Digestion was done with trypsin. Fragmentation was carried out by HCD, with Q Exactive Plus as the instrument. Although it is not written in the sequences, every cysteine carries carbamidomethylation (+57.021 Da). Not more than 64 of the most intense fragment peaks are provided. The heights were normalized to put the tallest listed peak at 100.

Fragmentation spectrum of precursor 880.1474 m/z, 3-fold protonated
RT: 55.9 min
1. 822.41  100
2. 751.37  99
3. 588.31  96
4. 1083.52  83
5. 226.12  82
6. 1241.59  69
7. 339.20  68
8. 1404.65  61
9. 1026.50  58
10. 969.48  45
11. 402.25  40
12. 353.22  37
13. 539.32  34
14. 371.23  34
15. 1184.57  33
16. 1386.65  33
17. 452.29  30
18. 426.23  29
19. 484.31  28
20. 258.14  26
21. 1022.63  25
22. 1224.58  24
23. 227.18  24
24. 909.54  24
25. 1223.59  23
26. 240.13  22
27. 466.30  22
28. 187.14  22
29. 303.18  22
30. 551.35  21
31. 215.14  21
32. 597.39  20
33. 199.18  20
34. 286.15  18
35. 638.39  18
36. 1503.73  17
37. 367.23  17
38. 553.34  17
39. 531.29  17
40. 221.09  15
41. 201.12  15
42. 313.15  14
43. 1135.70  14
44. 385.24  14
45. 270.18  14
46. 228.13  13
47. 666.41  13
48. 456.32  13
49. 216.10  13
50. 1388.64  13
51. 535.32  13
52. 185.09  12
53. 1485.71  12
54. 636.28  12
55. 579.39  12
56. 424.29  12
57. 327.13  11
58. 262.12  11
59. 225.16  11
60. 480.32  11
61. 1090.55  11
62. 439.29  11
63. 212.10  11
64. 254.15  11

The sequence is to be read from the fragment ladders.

At charge 3+, a precursor m/z of 880.1474 gives a neutral mass of 2637.420 Da.

The y series goes from the C-terminus, and its starting value is water plus a proton (19.018):
y2 303.18: +284.16 = tentatively Q + R, order unknown
y3 402.25: +99.07 = V
y4 531.29: +129.04 = E
y5 588.31: +57.02 = G
y6 751.37: +163.06 = Y
y7 822.41: +71.04 = A
y8 969.48: +147.07 = F
y9 1026.50: +57.02 = G
y10 1083.52: +57.02 = G
y11 1184.57: +101.05 = T
y12 1241.59: +57.02 = G
y13 1404.65: +163.06 = Y
y14 1503.73: +99.08 = V
The whole peptide (MH+) lies 1134.70 above the last y ion, matching an unread stretch

b ladder (N-terminus first), start = proton (1.007):
b 270.18: +269.17 = tentatively L/I + R, order unknown
b 371.23: +101.05 = T
b 484.31: +113.08 = L/I
b 597.39: +113.08 = L/I
b 909.54: +312.15 = an unread stretch
b 1022.63: +113.09 = L/I
b 1135.70: +113.07 = L/I

Result: {269.17}TLL{312.15}LLVYGTGGFAYGEV{284.16}, incomplete where a mass is shown. I and L are not distinguished.

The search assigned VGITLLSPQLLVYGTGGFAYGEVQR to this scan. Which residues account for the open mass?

The gap of 269.17 is VGI, calculated 269.174.
The gap of 312.15 is SPQ, calculated 312.143.
The gap of 284.16 is QR, calculated 284.160.
Total: 2637.417 Da calculated, 2637.420 Da from the precursor.

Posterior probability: 99%
Interpreted peaks:
  822.41 y7
  751.37 y6
  588.31 y5
  1083.52 y10
  226.12 internal-PQ
  1241.59 y12
  339.20 internal-PQL
  1404.65 y13
  1026.50 y9
  969.48 y8
  402.25 y3
  353.22 b4-H2O
  371.23 b4
  1184.57 y11
  1386.65 y13-H2O
  452.29 internal-PQLL
  426.23 internal-LSPQ
  484.31 b5
  1022.63 b10
  1224.58 y12-H2O M+1
  227.18 internal-LL
  909.54 b9
  1223.59 y12-H2O
  466.30 b5-H2O
  187.14 internal-IT-CO
  303.18 y2
  551.35 internal-PQLLV
  215.14 internal-IT
  597.39 b6
  199.18 internal-LL-CO
  286.15 y2-NH3
  1503.73 y14
  531.29 y4
  221.09 internal-YG
  201.12 internal-LS
  313.15 internal-SPQ
  1135.70 b11
  385.24 internal-GITL
  270.18 b3
  228.13 internal-VQ
  666.41 b7-H2O
  456.32 a5
  216.10 internal-GTG
  185.09 internal-SP
  1485.71 y14-H2O
  579.39 b6-H2O
  262.12 internal-GGF